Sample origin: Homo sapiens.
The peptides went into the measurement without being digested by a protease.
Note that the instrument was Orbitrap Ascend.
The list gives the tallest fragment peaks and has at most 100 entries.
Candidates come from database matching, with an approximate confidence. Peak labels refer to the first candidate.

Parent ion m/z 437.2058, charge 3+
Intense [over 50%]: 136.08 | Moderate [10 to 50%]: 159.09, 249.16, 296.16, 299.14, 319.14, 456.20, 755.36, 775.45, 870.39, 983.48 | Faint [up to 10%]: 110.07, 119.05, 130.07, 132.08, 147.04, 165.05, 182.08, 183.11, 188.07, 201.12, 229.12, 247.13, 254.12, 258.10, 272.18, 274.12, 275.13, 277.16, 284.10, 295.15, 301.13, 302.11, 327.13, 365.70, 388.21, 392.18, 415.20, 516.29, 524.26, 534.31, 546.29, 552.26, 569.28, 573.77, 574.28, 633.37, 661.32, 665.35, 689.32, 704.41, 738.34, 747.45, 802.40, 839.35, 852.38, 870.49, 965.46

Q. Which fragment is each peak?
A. y1 = 182.08; y2 = 319.14; y3 = 456.20; y4 = 569.28; y5 = 755.36; y6 = 870.39; y7 = 983.48; y8(2+) = 573.77; b2 = 327.13; y2-H2O = 301.13; y6-H2O = 852.38; y7-H2O = 965.46; a2 = 299.14; LD-CO internal = 201.12; LD internal = 229.12; HH-CO internal = 247.13; YL-CO internal = 249.16; DW-CO internal = 274.12; HH internal = 275.13; YL internal = 277.16; DW internal = 302.11; IHH internal = 388.21; YLD internal = 392.18; LDW internal = 415.20; DWIH internal = 552.26; H immonium = 110.07; Y immonium = 136.08; W immonium = 159.09

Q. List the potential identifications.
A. {"YYLDWIHHY": "confident"}

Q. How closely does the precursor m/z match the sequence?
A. The error is +2.1 ppm relative to the theoretical m/z of 437.2049.

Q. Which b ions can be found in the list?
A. b2.